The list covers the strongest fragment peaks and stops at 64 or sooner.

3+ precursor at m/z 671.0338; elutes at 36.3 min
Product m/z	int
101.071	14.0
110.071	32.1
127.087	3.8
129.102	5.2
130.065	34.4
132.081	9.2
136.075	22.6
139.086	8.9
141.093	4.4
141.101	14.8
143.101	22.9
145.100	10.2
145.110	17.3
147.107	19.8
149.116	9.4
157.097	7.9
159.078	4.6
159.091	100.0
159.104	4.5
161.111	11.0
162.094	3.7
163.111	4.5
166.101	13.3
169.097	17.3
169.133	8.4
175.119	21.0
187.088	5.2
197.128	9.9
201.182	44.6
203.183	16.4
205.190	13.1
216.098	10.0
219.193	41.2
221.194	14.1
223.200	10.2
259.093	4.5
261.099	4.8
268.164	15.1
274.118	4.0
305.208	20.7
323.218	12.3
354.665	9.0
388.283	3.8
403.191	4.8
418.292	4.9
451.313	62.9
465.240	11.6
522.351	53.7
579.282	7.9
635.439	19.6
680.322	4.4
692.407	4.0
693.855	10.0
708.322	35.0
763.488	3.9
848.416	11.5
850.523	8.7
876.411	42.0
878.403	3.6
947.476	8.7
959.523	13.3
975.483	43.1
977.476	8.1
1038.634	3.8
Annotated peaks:
- 451.31: y1
- 522.35: y2
- 635.44: y3
- 763.49: y4
- 850.52: y5
- 465.24: b1
- 579.28: b2
- 708.32: b3
- 876.41: b5
- 975.48: b6
- 680.32: a3
- 848.42: a5
- 268.16: int PAV
- 101.07: imm(Q)
- 159.09: imm(W)
- 305.21: whole tag
Putative peptide: (itraq8)-C(cam)NEPAVWSQLAK(itraq8) - 99%
Modified residues: an iTRAQ 8-plex tag on the N-terminus, carbamidomethylation on C1 and an iTRAQ 8-plex tag on K12; Calculated mass: 2010.0818 Da; Mass error: -1.1 ppm; Explained intensity: 44%; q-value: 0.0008; Residues the ladder does not order: P4-A5

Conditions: Digest: trypsin. The peptides were measured on Q Exactive.